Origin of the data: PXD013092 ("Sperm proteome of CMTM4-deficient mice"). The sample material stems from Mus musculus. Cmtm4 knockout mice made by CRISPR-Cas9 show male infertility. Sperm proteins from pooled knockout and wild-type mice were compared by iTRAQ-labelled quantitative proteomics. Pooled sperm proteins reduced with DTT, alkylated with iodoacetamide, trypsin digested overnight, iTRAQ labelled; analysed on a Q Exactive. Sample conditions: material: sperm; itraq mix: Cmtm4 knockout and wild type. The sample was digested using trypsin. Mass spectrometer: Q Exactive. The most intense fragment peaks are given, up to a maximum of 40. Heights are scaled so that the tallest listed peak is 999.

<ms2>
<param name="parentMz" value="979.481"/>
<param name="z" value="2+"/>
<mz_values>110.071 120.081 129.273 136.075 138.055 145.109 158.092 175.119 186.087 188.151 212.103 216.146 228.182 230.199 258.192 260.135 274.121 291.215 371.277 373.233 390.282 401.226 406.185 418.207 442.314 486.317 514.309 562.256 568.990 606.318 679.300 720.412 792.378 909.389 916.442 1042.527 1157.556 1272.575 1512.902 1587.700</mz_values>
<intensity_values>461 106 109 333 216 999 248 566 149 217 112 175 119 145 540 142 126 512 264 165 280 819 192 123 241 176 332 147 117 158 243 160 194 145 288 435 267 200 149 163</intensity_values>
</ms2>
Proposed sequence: (+144.10)-LLAEDDDLHLC(+57.02)LAC(+57.02)R 0.99
Modified residues: an iTRAQ 4-plex tag on the N-terminus, carbamidomethylation on C11 and carbamidomethylation on C14 | Explained intensity: 53% | Backbone bonds with an ion: 10 of 14 | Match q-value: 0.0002
Peaks accounted for: immonium H 110.07, cleaved tag 145.11, y1-NH3 158.09, y1 175.12, a1 230.20, b1 258.19, internal-LC(+57.02) 274.12, b2 371.28, y3 406.19, b3 442.31, y5 679.30, y6 792.38, b7 916.44, y8 1042.53, y9 1157.56, y10 1272.58, y13 1587.70